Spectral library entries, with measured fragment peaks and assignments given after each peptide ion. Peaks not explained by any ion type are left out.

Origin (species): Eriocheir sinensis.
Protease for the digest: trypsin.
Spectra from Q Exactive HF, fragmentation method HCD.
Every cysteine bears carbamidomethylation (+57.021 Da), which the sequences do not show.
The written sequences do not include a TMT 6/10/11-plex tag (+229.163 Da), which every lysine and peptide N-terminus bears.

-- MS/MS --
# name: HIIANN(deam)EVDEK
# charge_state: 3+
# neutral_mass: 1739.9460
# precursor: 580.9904
mz, rel. int. %, Annotation
102.055, 11, E immonium
110.071, 9, H immonium
186.087, 6, AN internal
215.103, 7, VD internal
217.082, 17, N(deam)E-CO internal
230.170, 54, tag ion
245.077, 16, N(deam)E internal
297.202, 13, b3^2+
332.720, 14, b4^2+
339.234, 8, a1
367.229, 75, b1
376.275, 49, y1
389.742, 6, b5^2+
438.743, 6, b6-NH3^2+
447.255, 11, b6^2+
452.318, 8, a2
480.313, 90, b2
487.308, 7, y2-H2O
505.318, 64, y2
593.397, 49, b3
620.345, 100, y3
664.435, 27, b4
719.413, 52, y4
778.477, 27, b5
848.457, 11, y5
893.502, 8, b6
963.482, 9, y6
1022.548, 13, b7
Confidence in the match: almost certain